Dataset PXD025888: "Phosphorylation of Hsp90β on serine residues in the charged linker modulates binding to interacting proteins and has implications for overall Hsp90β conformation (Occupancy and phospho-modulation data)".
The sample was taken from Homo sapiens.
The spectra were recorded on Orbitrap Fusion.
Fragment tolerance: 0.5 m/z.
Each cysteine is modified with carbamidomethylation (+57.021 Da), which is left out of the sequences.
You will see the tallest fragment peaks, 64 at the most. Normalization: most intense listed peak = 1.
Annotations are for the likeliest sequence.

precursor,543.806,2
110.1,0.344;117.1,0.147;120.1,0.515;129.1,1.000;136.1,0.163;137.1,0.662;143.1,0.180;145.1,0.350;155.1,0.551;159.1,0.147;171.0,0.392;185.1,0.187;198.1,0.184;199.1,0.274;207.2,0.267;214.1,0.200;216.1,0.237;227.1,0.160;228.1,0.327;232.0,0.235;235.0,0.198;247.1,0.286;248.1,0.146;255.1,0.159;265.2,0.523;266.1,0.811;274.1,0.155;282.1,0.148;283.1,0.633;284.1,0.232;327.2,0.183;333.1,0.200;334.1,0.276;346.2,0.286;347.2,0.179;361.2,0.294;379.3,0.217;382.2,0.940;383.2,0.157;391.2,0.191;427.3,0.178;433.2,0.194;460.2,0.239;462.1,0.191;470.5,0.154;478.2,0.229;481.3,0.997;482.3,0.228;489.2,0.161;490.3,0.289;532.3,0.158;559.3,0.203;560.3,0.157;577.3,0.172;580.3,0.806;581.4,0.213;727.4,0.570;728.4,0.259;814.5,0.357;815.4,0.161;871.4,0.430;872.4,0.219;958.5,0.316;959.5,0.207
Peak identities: 155.1 -> y1; 283.1 -> y2; 382.2 -> y3; 481.3 -> y4; 580.3 -> y5; 727.4 -> y6; 814.5 -> y7; 871.4 -> y8; 958.5 -> y9; 129.1 -> b2; 216.1 -> b3; 137.1 -> y1-H2O; 265.2 -> y2-H2O; 266.1 -> y2-NH3; 198.1 -> b3-H2O; 255.1 -> b4-H2O; 489.2 -> b6-H2O; 120.1 -> imm(F); 383.2 -> y3 isotope; 482.3 -> y4 isotope; 581.4 -> y5 isotope; 728.4 -> y6 isotope; 815.4 -> y7 isotope; 872.4 -> y8 isotope; 959.5 -> y9 isotope
Best match: GASGSFVVVQK[Label:13C(6)15N(2)] (firm, 99%)
Modifications: a heavy SILAC label on K11; Intensity explained: 57%; Backbone bonds with an ion: 9 of 10; From protein: Heterochromatin protein 1-binding protein 3 (HP1BP3, Q5SSJ5); Protein positions: 223-233; Species: Homo sapiens; Observed mass: 1085.597 Da